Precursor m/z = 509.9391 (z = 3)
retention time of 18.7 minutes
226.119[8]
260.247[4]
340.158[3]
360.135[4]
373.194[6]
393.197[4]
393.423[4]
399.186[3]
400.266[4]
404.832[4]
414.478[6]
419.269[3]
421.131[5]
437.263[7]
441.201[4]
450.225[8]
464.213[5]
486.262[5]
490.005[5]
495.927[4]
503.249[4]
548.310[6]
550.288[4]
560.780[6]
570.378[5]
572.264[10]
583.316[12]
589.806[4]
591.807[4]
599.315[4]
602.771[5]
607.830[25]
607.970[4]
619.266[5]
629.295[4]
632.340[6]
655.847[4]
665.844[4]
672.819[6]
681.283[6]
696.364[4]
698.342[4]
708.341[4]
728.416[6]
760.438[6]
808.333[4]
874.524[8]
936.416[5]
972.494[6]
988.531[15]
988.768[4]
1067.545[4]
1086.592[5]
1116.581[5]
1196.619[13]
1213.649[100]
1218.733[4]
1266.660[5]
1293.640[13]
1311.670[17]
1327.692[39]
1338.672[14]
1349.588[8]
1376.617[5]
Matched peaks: 632.34 = y5; 760.44 = y6; 437.26 = y7²⁺; 988.53 = y8; 1116.58 = y9; 1213.65 = y10; 1327.69 = y11; 486.26 = y4-NH3; 550.29 = y9-NH3²⁺; 1196.62 = y10-NH3; 655.85 = y11-NH3²⁺; 340.16 = int. NPQ
Rank 1: SLNPQDIKENNKK (confidence 0.99)
Molecular formula: C64H110N20O23
Monoisotopic mass: 1526.8053 Da
Matched intensity: 40%
Cleavages seen: 7 of 12
Protein match: EH domain-binding protein 1 (EHBP1, Q8NDI1)
Species: Homo sapiens
Precursor neutral mass: 1526.795 Da
Stretches of unproven order: S1-L2, E9-K13

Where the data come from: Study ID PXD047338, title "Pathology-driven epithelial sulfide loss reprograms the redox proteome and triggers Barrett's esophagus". This sample is of Homo sapiens origin. The sample: material: esophageal biopsy. The protease here was trypsin. Which instrument? timsTOF Pro 2.